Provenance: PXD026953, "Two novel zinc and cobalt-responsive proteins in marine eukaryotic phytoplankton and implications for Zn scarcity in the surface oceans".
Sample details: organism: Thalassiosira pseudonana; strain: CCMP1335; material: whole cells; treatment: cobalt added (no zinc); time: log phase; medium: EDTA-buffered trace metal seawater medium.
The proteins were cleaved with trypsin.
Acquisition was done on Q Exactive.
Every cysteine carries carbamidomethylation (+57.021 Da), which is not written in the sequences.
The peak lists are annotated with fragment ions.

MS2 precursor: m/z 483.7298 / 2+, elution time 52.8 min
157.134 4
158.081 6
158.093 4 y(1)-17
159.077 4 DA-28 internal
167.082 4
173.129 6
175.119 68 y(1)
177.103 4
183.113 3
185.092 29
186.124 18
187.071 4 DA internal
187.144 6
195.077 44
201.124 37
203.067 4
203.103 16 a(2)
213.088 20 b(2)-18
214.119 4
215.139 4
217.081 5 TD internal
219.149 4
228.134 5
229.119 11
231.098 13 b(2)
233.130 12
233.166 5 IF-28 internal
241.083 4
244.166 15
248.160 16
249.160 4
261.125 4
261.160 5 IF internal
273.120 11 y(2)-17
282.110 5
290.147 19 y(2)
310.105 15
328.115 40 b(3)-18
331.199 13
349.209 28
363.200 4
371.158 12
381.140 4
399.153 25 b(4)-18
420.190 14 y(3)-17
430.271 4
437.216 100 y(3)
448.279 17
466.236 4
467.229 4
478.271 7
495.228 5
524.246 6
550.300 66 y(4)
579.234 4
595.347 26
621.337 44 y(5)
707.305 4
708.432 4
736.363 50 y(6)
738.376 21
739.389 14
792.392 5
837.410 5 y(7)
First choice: ETDAIFDR
Estimated confidence: almost certain
Also possible: none close
Molecular formula: C41H63N11O16
Calculated monoisotopic mass: 965.4454 Da
Precursor error: -0.4 ppm
Backbone bonds with an ion: 7 of 7
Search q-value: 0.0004
From protein: GDP-L-fucose synthase (GFS1, B8CFU3)
Protein positions: 56-63
Neutral mass: 965.445 Da